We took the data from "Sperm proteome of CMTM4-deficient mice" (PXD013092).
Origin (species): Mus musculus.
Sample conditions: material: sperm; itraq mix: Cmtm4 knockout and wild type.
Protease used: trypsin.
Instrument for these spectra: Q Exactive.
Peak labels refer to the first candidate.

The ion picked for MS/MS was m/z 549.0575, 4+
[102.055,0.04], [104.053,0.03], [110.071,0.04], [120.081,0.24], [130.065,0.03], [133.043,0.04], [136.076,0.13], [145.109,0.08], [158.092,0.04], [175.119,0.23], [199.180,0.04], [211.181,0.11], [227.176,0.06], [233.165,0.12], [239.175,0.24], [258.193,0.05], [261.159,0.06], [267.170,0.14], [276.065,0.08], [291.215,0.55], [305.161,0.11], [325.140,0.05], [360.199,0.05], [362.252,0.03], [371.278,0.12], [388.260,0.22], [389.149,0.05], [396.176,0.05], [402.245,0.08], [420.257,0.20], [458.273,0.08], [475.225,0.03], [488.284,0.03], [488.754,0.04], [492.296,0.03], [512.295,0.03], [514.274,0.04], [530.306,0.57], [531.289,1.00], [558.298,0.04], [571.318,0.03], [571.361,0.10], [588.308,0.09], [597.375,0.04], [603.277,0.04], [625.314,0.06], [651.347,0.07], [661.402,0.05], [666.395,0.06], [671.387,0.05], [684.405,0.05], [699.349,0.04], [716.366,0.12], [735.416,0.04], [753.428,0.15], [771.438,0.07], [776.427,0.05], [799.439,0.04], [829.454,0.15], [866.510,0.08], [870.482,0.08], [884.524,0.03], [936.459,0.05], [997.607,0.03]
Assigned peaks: 291.215 y1, 420.257 y2, 661.402 y4, 776.427 y5, 936.459 y6, 258.193 b1, 371.278 b2, 597.375 b4, 684.405 b5, 771.438 b6, 884.524 b7, 997.607 b8, 402.245 y2-H2O, 530.306 y3-H2O, 531.289 y3-NH3, 666.395 b5-H2O, 753.428 b6-H2O, 866.510 b7-H2O, 199.180 int IL-CO, 227.176 int IL, 233.165 int LF-CO, 261.159 int LF, 276.065 int C[Carbamidomethyl]D, 389.149 int LC[Carbamidomethyl]D, 102.055 immonium E, 120.081 immonium F, 133.043 immonium C(cam), 145.109 tag ion
Candidate sequences:
1. [iTRAQ4plex]-ILPESSILFLC[Carbamidomethyl]DLQEK[iTRAQ4plex] - 99%
Chemical formula: C94[13C]6H165N21[15N]2O29S
Monoisotopic mass: 2192.2006 Da
Precursor error: +0.1 ppm
Share of listed intensity explained: 60%
Bond coverage: 12 of 15
From protein: Isochorismatase domain-containing protein 2A (Isoc2a, P85094)
Organism: Mus musculus
Neutral mass: 2192.201 Da